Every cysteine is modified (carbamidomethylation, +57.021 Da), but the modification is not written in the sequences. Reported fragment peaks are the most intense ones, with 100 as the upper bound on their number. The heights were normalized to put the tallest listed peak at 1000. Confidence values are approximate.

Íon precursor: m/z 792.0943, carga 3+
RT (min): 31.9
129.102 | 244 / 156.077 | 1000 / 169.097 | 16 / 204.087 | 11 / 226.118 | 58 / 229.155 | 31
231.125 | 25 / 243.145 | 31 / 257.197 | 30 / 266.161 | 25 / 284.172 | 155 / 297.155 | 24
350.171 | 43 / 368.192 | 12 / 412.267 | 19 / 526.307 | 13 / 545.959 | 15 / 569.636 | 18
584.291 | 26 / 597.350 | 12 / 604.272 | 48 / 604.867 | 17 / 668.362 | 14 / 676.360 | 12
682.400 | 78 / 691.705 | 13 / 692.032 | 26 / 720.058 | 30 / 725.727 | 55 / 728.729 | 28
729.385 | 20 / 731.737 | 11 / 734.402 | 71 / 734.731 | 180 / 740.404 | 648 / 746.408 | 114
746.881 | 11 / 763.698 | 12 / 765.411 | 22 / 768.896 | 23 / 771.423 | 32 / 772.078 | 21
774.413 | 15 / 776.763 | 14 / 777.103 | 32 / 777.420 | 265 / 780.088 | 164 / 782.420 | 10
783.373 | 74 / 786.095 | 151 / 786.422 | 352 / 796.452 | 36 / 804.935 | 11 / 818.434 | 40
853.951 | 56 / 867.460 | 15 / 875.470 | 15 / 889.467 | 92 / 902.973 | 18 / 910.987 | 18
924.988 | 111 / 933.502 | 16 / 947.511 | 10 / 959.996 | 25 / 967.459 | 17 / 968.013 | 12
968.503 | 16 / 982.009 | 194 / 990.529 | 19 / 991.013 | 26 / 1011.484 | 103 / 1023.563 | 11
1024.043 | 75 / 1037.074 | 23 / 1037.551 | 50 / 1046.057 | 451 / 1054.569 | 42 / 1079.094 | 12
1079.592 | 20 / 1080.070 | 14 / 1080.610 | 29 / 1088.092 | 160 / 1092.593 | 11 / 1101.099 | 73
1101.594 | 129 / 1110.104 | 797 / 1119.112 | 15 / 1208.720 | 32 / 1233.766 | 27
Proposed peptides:
  TPQGQRDLDRIAGQVAAANKKH [0.99]
Modifications: none | Molecular formula: C99H168N36O32 | Matched intensity: 59% | Bonds covered: 12 of 21 | Protein match: Small ribosomal subunit protein eS19 (RPS19, P39019) | Residues: 124-145 | Neutral mass: 2373.261 Da
Marked peaks: y1 at 156.077, internal-PQ at 226.118, internal-NK at 243.145, internal-KK at 257.197, y2-H2O at 266.161, y2 at 284.172, y3 at 412.267, y4 at 526.307, b10 2+ at 584.291, y5 at 597.350, b12 2+ at 676.360, y13 2+ at 682.400, b14 2+ at 768.896, b7 at 783.373, precursor-H2O 3+ at 786.095, precursor-NH3 3+ at 786.422, y15 2+ at 796.452, b15 2+ at 818.434, b16 2+ at 853.951, b17 2+ at 889.467, b18 2+ at 924.988, b19 2+ at 982.009, b9 at 1011.484, y10 at 1023.563, b20-NH3 2+ at 1037.551, b20 2+ at 1046.057, y20-H2O 2+ at 1079.592, y20-NH3 2+ at 1080.070, b21-H2O 2+ at 1101.099, b21-NH3 2+ at 1101.594, b21 2+ at 1110.104

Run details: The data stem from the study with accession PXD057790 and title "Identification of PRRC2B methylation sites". Sample origin: Homo sapiens. Anti-HA immunoprecipitation from HEK 293T cells; S-trap digestion with chymotrypsin, reduction and alkylation, Oasis HLB cleanup; nanoAcquity nanoLC on Q Exactive Plus, DDA Top10; Proteome Discoverer search for arginine methylation. Sample details: strain: HEK 293T; extract: chymotrypsin digest. The protease here was chymotrypsin. The peptide ions were fragmented by HCD.